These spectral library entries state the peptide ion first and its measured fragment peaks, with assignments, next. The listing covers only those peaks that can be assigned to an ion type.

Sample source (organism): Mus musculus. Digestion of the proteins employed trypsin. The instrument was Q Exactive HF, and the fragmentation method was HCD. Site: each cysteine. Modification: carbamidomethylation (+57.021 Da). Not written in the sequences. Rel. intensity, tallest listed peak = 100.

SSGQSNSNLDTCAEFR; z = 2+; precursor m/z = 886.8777
(120.081; 15) "Imm-F"
(175.119; 100) "y1"
(322.187; 12) "y2"
(682.305; 14) "y5"
(898.386; 20) "y7"
(1125.512; 10) "y9"
(1212.546; 19) "y10"
(1326.585; 13) "y11"
(1413.611; 17) "y12"
P(correct): 99%

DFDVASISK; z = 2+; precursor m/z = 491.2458
(120.081; 35) "Imm-F"
(129.102; 10) "y1-H2O"
(130.086; 5) "y1-NH3"
(143.118; 2) "int VA-CO"
(147.112; 9) "y1"
(159.076; 2) "int AS"
(171.112; 2) "int VA"
(173.128; 4) "int SI-CO"
(183.113; 1) "int SI-H2O"
(187.107; 7) "int DV-CO"
(201.123; 4) "int SI"
(215.102; 9) "int DV"
(216.134; 5) "y2-H2O"
(234.144; 25) "y2"
(235.107; 100) "a2"
(240.133; 4) "int VAS-H2O"
(245.093; 3) "b2-H2O"
(254.149; 4) "int ASI-H2O"
(258.144; 7) "int VAS"
(263.102; 16) "b2"
(272.161; 1) "int ASI"
(286.138; 6) "int DVA"
(347.229; 6) "y3"
(359.192; 2) "int ASIS"
(360.118; 2) "b3-H2O"
(373.171; 9) "int DVAS"
(378.128; 10) "b3"
(434.260; 10) "y4"
(487.283; 2) "y5-H2O"
(505.296; 18) "y5"
(604.365; 10) "y6"
(701.379; 1) "y7-H2O"
(719.390; 22) "y7"
P(correct): 99%

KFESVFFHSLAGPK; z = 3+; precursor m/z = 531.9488
(120.080; 100) "Imm-F"
(129.102; 52) "y1-H2O"
(130.086; 9) "y1-NH3"
(147.112; 12) "y1"
(226.153; 4) "y2-H2O"
(244.164; 14) "y2"
(301.186; 12) "y3"
(346.139; 3) "int FES-H2O"
(364.149; 7) "int FES"
(372.223; 9) "y4"
(572.335; 25) "y6"
(591.309; 6) "b5"
(709.395; 14) "y7"
(856.459; 12) "y8"
(1003.531; 12) "y9"
P(correct): 99%

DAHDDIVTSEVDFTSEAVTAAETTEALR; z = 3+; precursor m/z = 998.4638
(120.081; 45) "Imm-F"
(171.076; 10) "int TS-H2O"
(175.119; 23) "y1"
(189.087; 7) "int TS"
(201.086; 7) "int EA"
(201.123; 7) "int VT"
(217.081; 17) "int SE"
(288.118; 17) "int SEA"
(288.201; 7) "y2"
(300.116; 10) "int TSE-H2O"
(318.129; 8) "int TSE"
(324.132; 7) "b3"
(346.138; 7) "int DFT-H2O"
(359.239; 16) "y3"
(364.149; 17) "int DFT"
(431.173; 7) "int SEVD"
(488.286; 9) "y4"
(533.226; 12) "b10-H2O²⁺"
(554.182; 20) "b5"
(589.331; 15) "y5"
(649.279; 13) "b12²⁺"
(667.265; 35) "b6"
(690.377; 29) "y6"
(766.333; 45) "b7"
(773.333; 13) "b14²⁺"
(819.418; 40) "y7"
(849.369; 11) "b8-H2O"
(867.377; 19) "b8"
(872.369; 7) "b16-H2O²⁺"
(890.455; 79) "y8"
(936.396; 7) "b9-H2O"
(954.417; 7) "b9"
(961.491; 57) "y9"
(1044.531; 7) "y10-H2O"
(1062.539; 100) "y10"
(1065.440; 15) "b10-H2O"
(1083.457; 20) "b10"
(1161.609; 45) "y11"
(1182.526; 19) "b11"
(1232.648; 28) "y12"
(1297.550; 32) "b12"
(1361.689; 12) "y13"
(1444.622; 13) "b13"
(1448.724; 14) "y14"
P(correct): 99%

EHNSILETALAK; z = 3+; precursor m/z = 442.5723
(129.102; 79) "y1-H2O"
(130.086; 49) "y1-NH3"
(145.097; 15) "int TA-CO"
(147.112; 80) "y1"
(157.133; 17) "int AL-CO"
(173.092; 27) "int TA"
(185.128; 22) "int AL"
(200.139; 18) "y2-H2O"
(201.123; 36) "y2-NH3"
(215.139; 87) "int LE-CO"
(218.149; 90) "y2"
(243.133; 32) "int LE"
(249.097; 71) "b2-H2O"
(267.108; 100) "b2"
(284.124; 32) "int ETA-H2O"
(286.176; 31) "int TAL"
(302.134; 28) "int ETA"
(331.233; 50) "y3"
(363.139; 32) "b3-H2O"
(381.151; 49) "b3"
(402.270; 37) "y4"
(415.216; 18) "int LETA"
(450.171; 95) "b4-H2O"
(468.182; 94) "b4"
(503.318; 65) "y5"
(553.274; 20) "a5"
(563.255; 50) "b5-H2O"
(581.261; 36) "b5"
(614.351; 32) "y6-H2O"
(632.359; 67) "y6"
(745.444; 32) "y7"
P(correct): 99%